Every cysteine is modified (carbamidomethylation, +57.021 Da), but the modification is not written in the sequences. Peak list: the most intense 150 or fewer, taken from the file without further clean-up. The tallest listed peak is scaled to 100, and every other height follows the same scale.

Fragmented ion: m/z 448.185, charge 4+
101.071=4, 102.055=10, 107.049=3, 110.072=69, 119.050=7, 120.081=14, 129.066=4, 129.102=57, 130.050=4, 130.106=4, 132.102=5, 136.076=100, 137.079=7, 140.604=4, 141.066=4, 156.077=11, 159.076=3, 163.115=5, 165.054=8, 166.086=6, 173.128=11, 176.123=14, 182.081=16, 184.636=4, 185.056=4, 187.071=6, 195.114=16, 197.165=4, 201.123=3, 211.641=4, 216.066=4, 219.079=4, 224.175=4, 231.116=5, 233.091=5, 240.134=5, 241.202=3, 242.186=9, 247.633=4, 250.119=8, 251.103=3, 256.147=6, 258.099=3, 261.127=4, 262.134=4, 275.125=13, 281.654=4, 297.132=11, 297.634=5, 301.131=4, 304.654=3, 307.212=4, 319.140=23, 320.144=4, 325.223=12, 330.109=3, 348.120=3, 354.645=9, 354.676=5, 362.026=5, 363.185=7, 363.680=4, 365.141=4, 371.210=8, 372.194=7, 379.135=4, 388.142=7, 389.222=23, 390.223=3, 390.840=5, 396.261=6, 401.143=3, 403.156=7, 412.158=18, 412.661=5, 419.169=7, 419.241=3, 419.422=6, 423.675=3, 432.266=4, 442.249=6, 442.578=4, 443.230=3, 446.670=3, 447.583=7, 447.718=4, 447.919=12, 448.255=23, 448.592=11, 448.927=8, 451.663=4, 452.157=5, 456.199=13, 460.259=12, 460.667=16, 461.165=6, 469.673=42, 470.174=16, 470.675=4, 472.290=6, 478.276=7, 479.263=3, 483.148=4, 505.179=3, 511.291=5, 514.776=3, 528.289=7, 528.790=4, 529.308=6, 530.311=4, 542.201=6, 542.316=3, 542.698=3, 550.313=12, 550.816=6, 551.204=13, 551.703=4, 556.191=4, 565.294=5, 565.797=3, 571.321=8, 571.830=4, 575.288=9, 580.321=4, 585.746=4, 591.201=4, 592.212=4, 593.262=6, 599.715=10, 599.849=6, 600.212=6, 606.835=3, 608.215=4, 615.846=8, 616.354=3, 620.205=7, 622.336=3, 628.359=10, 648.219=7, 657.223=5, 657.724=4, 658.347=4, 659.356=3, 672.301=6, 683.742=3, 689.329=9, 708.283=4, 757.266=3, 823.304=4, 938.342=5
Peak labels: 136.076 imm(Y); 110.072 imm(H); 469.673 y7++; 319.140 y2; 389.222 b3; 412.158 y6++; 460.667 y7-H2O++; 195.114 b3++; 470.174 y7++ isotope; 182.081 y1; 275.125 internal HH; 551.204 y8++; 456.199 y3; 460.259 b4; 325.223 b3-CH4SO; 297.132 y4++; 599.715 y9-NH3++; 575.288 b5; 689.329 b6; 242.186 b2; 354.645 y5++; 371.210 b3-H2O; 137.079 imm(Y) isotope; 403.156 y6-H2O++; 372.194 b3-NH3; 672.301 b6-NH3; 461.165 y7-H2O++ isotope; 187.071 internal AD; 600.212 y9-NH3++ isotope; 442.249 b4-H2O; 396.261 b4-CH4SO; 542.201 y8-H2O++; 593.262 y4; 511.291 b5-CH4SO; 938.342 y7; 412.661 y6++ isotope; 297.634 y4++ isotope; 657.223 y10-NH3++; 823.304 y6; 432.266 a4; 551.703 y8++ isotope; 219.079 internal M(ox)A; 657.724 y10-NH3++ isotope; 261.127 internal LM(ox); 320.144 y2 isotope; 470.675 y7++ 2nd isotope; 483.148 internal DDDH; 301.131 y2-H2O; 708.283 y5; 224.175 b2-H2O; 159.076 internal AD-CO; 505.179 internal DDHH; 390.223 b3 isotope; 443.230 b4-NH3; 542.698 y8-H2O++ isotope
Hits:
1. KLM(ox)ADNYDDDHHHY	high, 99%
Elemental formula: C76H104N22O27S; Theoretical neutral mass: 1788.7162 Da; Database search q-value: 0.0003; From protein: ERC protein 2 (ERC2, O15083); Protein's organism: Homo sapiens; Order not shown by the fragments: K1-L2

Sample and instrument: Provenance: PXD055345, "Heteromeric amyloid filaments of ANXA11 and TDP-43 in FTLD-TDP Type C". Biological source: Homo sapiens. Recorded for this sample: material: prefrontal cortex, sarkosyl-insoluble filament extract; clinical group: FTLD-TDP type C; extract: sarkosyl-insoluble, chymotrypsin digest; fraction: 1. Protease: chymotrypsin. Instrument: Q Exactive Plus (fragmentation by HCD).